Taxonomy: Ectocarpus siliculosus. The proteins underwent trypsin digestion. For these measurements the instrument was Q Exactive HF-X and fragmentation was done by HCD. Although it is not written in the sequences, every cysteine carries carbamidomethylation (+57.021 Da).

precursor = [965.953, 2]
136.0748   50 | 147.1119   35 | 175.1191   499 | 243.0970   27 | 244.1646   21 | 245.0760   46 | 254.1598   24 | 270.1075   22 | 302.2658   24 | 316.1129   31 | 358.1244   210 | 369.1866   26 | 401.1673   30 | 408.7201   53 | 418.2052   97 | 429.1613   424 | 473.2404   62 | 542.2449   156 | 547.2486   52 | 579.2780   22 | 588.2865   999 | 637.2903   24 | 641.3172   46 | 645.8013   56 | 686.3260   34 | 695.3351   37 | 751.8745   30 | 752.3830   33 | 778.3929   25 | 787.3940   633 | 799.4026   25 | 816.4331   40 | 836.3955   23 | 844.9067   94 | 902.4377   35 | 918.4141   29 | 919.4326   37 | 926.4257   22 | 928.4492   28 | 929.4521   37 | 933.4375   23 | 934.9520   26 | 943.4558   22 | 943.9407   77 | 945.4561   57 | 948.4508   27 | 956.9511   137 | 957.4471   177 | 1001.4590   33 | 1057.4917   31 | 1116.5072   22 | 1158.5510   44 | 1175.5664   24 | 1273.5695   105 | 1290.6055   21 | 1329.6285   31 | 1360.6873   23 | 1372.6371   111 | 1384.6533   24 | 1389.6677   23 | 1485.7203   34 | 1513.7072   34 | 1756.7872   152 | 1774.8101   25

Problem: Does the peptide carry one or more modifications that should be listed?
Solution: Yes, this peptide carries acetylation on the N-terminus.

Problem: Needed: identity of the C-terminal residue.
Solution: Arginine, i.e. R.

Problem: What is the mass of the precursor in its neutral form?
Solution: Using (m/z − 1.00728) × 2, the mass is 1929.891 Da.

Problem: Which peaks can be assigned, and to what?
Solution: 175.1191 [y1]; 243.0970 [b2]; 245.0760 [int(ED)]; 316.1129 [int(EDA)]; 358.1244 [b3]; 401.1673 [a4]; 418.2052 [y3]; 429.1613 [b4]; 542.2449 [b5]; 547.2486 [y4]; 579.2780 [y9-H2O²⁺]; 588.2865 [y9²⁺]; 637.2903 [y10-NH3²⁺]; 641.3172 [b6]; 645.8013 [y10²⁺]; 686.3260 [y5-NH3]; 695.3351 [y11²⁺]; 751.8745 [y12²⁺]; 752.3830 [y12²⁺ iso1]; 778.3929 [y13-H2O²⁺]; 787.3940 [y13²⁺]; 799.4026 [y6-NH3]; 816.4331 [y6]; 836.3955 [y14-NH3²⁺]; 844.9067 [y14²⁺]; 928.4492 [y7-NH3]; 956.9511 [parent-H2O²⁺]; 957.4471 [parent-NH3²⁺]; 1057.4917 [y8-NH3]; 1158.5510 [y9-NH3]; 1175.5664 [y9]; 1273.5695 [y10-NH3]; 1290.6055 [y10]; 1372.6371 [y11-NH3]; 1384.6533 [b12]; 1389.6677 [y11]; 1485.7203 [y12-NH3]; 1513.7072 [b13]; 1756.7872 [b15]

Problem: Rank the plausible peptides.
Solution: [Acetyl]-AEDAIVDTEELREQDR
Reliability: near certain, 99%
Close rivals: none in contention

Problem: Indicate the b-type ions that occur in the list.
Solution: b2, b3, b4, b5, b6, b12, b13 and b15.

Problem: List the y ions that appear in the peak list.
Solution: y1, y3, y4, y6, y9, y10, y11, y12, y13 and y14.

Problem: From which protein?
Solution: Histone-like transcription factor (Esi_0201_0037, D8LI33), residues 2 to 17.

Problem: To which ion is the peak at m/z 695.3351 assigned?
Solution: m/z: 695.3351 | Ion: y11²⁺ | Description: the last 11 residues (VDTEELREQDR), charge 2+